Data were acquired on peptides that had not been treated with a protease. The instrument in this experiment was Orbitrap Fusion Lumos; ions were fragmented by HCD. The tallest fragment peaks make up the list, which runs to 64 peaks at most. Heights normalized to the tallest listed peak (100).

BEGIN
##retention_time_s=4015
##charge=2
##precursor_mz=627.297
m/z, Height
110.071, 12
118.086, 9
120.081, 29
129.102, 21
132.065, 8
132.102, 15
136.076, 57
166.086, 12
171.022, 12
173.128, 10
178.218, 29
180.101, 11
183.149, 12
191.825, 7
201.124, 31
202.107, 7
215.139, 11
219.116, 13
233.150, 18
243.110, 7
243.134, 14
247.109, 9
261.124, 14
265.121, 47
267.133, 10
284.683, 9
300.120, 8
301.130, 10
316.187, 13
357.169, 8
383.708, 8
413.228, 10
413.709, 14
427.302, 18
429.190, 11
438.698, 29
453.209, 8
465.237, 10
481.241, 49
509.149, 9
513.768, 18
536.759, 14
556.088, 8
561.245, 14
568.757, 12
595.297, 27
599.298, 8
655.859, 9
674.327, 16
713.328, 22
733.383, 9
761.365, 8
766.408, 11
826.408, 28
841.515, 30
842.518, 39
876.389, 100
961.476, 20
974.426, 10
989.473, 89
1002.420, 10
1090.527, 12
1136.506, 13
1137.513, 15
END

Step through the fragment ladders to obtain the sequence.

The precursor m/z of 627.297 at charge 2+ translates to a neutral mass of 1252.579 Da.

y series, read from the C-terminus, starting from water plus a proton (19.018):
y1 118.086: +99.068 = V
y2 265.121: +147.035 = M(+15.99)
y? 1090.527: +825.406 = a gap that this step does not resolve
Going from the last y ion to the whole peptide (MH+): 163.06 = Y

We read the b series from the N-terminus, starting from a proton (1.007):
b2 261.124: +260.117 = perhaps L/I + M(+15.99), or P + Y (order unknown)
b4 561.245: +300.121 = perhaps H + Y, or N + W (order unknown)
b5 674.327: +113.082 = L/I
b6 761.365: +87.038 = S
b7 876.389: +115.024 = D
b8 989.473: +113.084 = L/I
b9 1136.506: +147.033 = M(+15.99)
From: last b ion; to: whole peptide (MH+ - H2O); difference: 99.07 = V

Joining the ladders at b 261.124 and y 1090.527: 97.06 = P

These singly charged ions give only part of the sequence: YP{300.121}LSDLM(ox)V. L stands for leucine or isoleucine, which have the same mass.

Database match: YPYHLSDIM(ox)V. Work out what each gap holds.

Gap 300.121 -> YH (300.122)
The whole peptide comes to 1252.580 Da, against 1252.579 measured.

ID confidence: 99%
Peak labels:
imm H 110.071
y1 118.086
imm Y 136.076
y2-CH4SO 201.124
b2-H2O 243.110
y2-H2O 247.109
b2 261.124
y2 265.121
b7++ 438.698
HLSD internal 453.209
y9-H2O++ 536.759
b4 561.245
b9++ 568.757
precursor-CH4SO++ 595.297
b5 674.327
PYHLSD internal 713.328
b6 761.365
y7-CH4SO 766.408
b7 876.389
a8 961.476
b8 989.473
y9 1090.527
b9 1136.506
b9 isotope 1137.513